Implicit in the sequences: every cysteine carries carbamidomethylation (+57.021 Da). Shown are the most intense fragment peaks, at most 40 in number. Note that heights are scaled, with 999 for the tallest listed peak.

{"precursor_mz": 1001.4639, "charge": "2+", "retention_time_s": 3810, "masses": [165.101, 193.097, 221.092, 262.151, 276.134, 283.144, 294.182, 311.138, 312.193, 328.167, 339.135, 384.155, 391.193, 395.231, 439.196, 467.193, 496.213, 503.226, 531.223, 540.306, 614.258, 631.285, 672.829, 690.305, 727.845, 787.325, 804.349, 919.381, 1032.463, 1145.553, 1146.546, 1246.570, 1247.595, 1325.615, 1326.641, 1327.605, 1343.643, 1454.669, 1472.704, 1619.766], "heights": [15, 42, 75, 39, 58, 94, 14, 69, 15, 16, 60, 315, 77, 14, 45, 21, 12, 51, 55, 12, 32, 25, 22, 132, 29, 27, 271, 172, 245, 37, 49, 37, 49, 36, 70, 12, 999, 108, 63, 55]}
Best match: GYYFQPTIIDNPSDESR
Confidence in the match: near certain
Modified residues: none
Elemental formula: C89H128N22O31
Theoretical neutral mass: 2000.9116 Da
Explained intensity: 84%
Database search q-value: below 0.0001
Species: Sordaria macrospora
Order not shown by the fragments: G1-Y2, P6-T7, P12-D14, S16-R17
Explained peaks: 193.097 = a(2), 221.092 = b(2), 262.151 = y(2), 276.134 = internal-FQ, 283.144 = internal-YF-CO, 294.182 = internal-PTI-H2O, 311.138 = internal-YF, 312.193 = internal-PTI, 384.155 = b(3), 391.193 = y(3), 439.196 = internal-YFQ, 503.226 = a(4), 531.223 = b(4), 540.306 = internal-PTIID, 690.305 = y(6), 727.845 = y(13)-NH3^2, 787.325 = y(7)-NH3, 804.349 = y(7), 919.381 = y(8), 1032.463 = y(9), 1145.553 = y(10), 1343.643 = y(12), 1454.669 = y(13)-NH3

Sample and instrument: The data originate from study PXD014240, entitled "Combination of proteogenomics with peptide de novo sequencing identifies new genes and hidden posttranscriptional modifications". Sample organism: Sordaria macrospora. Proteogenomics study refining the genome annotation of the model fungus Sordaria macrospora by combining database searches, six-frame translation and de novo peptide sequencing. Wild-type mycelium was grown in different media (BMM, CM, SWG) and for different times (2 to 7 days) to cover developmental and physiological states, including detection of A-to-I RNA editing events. Recorded for this sample: strain: R19027 (wild type); genotype: wild type; genome: PRJNA391581; material: mycelium; time: 7 days; medium: BMM liquid medium; method: trypsin digestion, pH 8. Proteins were subjected to digestion with trypsin.